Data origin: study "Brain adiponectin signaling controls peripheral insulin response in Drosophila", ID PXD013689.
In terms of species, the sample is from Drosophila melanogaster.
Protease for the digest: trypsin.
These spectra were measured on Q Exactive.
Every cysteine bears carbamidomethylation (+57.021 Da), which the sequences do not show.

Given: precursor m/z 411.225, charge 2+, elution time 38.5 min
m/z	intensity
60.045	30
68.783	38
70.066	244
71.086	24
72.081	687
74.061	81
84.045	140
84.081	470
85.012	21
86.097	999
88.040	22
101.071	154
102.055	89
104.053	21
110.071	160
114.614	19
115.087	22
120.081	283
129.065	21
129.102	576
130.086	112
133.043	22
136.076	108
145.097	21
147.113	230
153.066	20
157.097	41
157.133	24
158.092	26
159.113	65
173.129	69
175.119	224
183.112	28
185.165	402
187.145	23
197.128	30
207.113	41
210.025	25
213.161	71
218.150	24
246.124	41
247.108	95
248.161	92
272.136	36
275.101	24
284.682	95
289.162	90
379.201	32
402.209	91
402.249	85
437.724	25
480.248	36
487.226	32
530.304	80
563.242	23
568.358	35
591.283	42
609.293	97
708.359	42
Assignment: LVETMTK, 99%
Mods: none; Molecular formula: C35H64N8O12S; Theoretical neutral mass: 820.4364 Da; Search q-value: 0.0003; Protein: General transcription factor IIF subunit 1 (TfIIFalpha, Q05913); Location: 550-556; Neutral mass: 820.435 Da; Order not fixed by the main ion series: none
Assignments: 72.081 -> imm V, 74.061 -> imm T, 84.045 -> imm E-H2O, 84.081 -> imm K-NH3, 86.097 -> imm L/I, 102.055 -> imm E, 104.053 -> imm M, 129.102 -> y1-H2O+, 130.086 -> y1-NH3+, 147.113 -> y1+, 185.165 -> a2+, 213.161 -> b2+, 248.161 -> y2+, 379.201 -> y3+, 480.248 -> y4+, 591.283 -> y5-H2O+, 609.293 -> y5+, 708.359 -> y6+